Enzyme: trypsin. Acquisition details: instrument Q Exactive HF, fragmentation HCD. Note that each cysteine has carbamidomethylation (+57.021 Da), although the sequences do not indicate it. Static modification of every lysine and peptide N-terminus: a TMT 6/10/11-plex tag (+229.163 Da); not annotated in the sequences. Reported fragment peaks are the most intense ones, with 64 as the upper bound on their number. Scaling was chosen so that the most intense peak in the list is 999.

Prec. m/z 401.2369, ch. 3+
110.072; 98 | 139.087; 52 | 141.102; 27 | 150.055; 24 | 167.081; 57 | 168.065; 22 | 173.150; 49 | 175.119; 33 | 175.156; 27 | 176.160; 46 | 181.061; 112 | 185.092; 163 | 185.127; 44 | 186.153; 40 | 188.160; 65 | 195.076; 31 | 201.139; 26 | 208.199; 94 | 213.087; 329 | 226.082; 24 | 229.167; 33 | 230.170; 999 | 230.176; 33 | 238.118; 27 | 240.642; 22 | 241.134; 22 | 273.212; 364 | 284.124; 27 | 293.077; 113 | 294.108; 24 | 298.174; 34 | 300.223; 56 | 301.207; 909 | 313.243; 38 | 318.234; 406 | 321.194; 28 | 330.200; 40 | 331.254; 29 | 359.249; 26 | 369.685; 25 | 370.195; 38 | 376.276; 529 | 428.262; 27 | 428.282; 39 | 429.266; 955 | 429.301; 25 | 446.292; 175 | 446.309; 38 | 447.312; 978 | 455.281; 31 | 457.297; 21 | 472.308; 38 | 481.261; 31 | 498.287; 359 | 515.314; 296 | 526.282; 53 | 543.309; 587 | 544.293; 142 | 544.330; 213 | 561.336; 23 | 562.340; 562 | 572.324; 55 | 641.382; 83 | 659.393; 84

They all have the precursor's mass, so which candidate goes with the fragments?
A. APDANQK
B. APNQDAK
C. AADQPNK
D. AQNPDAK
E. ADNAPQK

D
Count the b and y ions that match: 2 for A, 4 for B, 2 for C, 8 for D and 2 for E.

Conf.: 99%
Fragment assignments: 376.28 [y1] | 447.31 [y2] | 562.34 [y3] | 659.39 [y4] | 330.20 [y4^2+] | 301.21 [b1] | 429.27 [b2] | 543.31 [b3] | 359.25 [y1-NH3] | 429.30 [y2-H2O] | 544.33 [y3-H2O] | 641.38 [y4-H2O] | 321.19 [y4-H2O^2+] | 526.28 [b3-NH3] | 273.21 [a1] | 515.31 [a3] | 185.09 [int PD-CO] | 213.09 [int PD] | 284.12 [int PDA] | 230.17 [intact tag]